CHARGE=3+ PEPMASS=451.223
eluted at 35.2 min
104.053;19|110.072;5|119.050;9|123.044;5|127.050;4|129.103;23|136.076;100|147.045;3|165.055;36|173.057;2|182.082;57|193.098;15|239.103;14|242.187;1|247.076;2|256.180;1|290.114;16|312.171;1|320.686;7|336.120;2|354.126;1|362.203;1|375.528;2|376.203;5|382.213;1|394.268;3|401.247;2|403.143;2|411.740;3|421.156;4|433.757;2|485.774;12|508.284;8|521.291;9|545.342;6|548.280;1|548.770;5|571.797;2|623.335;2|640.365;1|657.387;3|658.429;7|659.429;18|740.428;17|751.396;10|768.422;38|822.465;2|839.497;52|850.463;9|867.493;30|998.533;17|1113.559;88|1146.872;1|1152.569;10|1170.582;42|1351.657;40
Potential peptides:
#1 RVRNNQVMDGY, 99%
Mods: none | Molecular formula: C55H90N20O18S | Calculated monoisotopic mass: 1350.6463 Da | Intensity explained: 74% | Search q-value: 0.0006 | Protein's organism: Homo sapiens | Precursor neutral mass: 1350.647 Da | Residues the ladder does not order: R1-V2, R3-N5
Fragment annotation: 104.05 M immonium, 136.08 Y immonium, 173.06 DG internal, 182.08 y1, 239.10 y2, 247.08 MD internal, 256.18 b2, 312.17 b5-NH3^2, 320.69 b5^2, 336.12 y3-H2O, 354.13 y3, 376.20 b6-NH3^2, 394.27 b3-H2O, 548.28 b9-H2O^2, 548.77 b9-NH3^2, 623.34 b5-NH3, 640.37 b5, 740.43 a6, 751.40 b6-NH3, 768.42 b6, 839.50 a7, 850.46 b7-NH3, 867.49 b7, 998.53 b8, 1113.56 b9, 1152.57 b10-H2O, 1170.58 b10, 1351.66 p

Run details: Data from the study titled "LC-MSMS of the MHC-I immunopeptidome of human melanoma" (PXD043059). The sample derives from Homo sapiens. Experimental condition: extract: MHC class I immunoprecipitated peptides. Peptides analyzed as is, no protease digest. Mass spectrometer used: orbitrap.